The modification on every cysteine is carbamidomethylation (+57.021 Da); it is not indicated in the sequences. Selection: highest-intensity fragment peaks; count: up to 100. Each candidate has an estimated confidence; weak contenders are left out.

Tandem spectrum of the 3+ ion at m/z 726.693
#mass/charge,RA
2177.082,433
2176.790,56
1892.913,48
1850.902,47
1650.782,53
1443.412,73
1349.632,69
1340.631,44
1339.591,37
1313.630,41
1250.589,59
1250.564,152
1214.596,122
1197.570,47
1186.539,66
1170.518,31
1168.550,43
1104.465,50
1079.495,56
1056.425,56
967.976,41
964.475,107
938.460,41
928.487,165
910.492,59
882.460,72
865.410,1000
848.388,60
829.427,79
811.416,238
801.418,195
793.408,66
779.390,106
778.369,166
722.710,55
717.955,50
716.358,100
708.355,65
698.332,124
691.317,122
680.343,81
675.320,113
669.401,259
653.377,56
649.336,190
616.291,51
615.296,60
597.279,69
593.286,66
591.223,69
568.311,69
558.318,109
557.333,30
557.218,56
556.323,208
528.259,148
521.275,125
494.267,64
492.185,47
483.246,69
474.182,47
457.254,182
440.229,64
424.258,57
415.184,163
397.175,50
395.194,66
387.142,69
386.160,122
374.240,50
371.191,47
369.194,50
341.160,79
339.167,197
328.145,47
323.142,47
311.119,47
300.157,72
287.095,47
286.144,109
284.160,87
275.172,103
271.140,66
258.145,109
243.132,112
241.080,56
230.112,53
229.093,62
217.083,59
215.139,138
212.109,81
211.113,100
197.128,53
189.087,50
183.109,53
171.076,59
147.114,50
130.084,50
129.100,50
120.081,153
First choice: DGIELSTIVGNDVSEQM[Oxidation]VQK (0.99)
Monoisotopic mass: 2177.0522 Da; Explained intensity: 50%; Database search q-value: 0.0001; Stretches of unproven order: D1-I3
Assignments: y7 (865.41), b8-H2O (811.42), y5 (649.34), y6 (778.37), b9 (928.49), b4 (415.18), y11 (1250.56), b5 (528.26), int(TI) (215.14), y4 (521.28), b7-H2O (698.33), b12 (1214.60), y12++ (675.32), int(IE) (243.13), a3 (258.15), b3 (286.14), y8 (964.48), y2 (275.17), b7 (716.36), b8 (829.43), int(GIE) (300.16), y16++ (882.46), y10++ (597.28), y12 (1349.63), int(VGN) (271.14), y7-NH3 (848.39), b6 (615.30), int(ST-H2O) (171.08), int(SE) (217.08), b9-H2O (910.49), y9 (1079.50), int(TI-H2O) (197.13), y15 (1650.78), y1-H2O (129.10), y1-NH3 (130.08), y1 (147.11), int(ST) (189.09), y3 (374.24), b4-H2O (397.18), y17 (1892.91), b12-NH3 (1197.57), y17-NH3++ (938.46)

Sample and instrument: Cleaved with trypsin. The mass spectrometer was TripleTOF 5600.